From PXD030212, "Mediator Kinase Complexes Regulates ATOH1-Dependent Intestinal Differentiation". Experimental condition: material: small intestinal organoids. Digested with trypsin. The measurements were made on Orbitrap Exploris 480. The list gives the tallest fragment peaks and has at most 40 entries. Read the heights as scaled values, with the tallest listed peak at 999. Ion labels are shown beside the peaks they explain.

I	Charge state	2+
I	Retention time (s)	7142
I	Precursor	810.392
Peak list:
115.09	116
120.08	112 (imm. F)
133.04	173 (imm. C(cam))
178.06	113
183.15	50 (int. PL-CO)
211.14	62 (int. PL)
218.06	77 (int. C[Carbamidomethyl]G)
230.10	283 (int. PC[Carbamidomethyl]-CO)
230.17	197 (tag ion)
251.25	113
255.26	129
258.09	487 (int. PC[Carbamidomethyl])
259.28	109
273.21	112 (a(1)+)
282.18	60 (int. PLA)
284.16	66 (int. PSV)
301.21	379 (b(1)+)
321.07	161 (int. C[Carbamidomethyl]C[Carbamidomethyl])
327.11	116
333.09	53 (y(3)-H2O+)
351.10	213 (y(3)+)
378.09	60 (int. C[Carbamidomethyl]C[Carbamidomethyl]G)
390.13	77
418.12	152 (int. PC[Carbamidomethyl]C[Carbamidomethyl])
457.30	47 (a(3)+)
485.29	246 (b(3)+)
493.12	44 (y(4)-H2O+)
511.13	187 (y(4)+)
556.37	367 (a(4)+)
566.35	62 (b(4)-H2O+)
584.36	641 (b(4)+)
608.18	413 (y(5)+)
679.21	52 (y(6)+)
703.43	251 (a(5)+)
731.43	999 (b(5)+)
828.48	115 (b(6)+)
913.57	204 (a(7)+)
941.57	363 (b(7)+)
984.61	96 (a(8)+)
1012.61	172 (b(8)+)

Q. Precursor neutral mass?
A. (m/z − 1.00728) × 2 = 1618.769 Da.

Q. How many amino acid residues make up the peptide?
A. Number of residues: 13.

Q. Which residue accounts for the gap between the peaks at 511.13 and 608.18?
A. The spacing comes out at 97.05. That corresponds to proline (P), residue mass 97.05.

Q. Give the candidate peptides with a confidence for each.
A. [TMT6plex]-APSVFPLAPC[Carbamidomethyl]C[Carbamidomethyl]GD, probability 99%